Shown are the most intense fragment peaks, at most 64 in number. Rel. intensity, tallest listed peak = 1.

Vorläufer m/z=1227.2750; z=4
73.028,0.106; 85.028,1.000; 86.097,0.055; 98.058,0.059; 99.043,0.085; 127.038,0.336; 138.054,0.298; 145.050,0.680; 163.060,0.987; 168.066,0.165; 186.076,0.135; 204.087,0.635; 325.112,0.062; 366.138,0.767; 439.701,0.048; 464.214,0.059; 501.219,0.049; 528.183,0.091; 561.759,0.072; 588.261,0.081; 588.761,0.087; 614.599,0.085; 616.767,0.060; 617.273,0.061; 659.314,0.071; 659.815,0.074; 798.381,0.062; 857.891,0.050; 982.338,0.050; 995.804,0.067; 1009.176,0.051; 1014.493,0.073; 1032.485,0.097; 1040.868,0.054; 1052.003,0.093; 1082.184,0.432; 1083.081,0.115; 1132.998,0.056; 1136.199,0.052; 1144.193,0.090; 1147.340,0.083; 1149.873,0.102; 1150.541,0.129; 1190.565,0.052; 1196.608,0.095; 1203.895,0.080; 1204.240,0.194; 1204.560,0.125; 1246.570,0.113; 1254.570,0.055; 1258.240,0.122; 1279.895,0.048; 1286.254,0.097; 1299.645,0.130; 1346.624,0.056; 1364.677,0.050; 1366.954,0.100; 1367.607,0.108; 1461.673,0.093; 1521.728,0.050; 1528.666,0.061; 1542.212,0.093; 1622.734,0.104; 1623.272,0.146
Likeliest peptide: unassigned

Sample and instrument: Enzyme used for proteolysis: trypsin. These are CID spectra.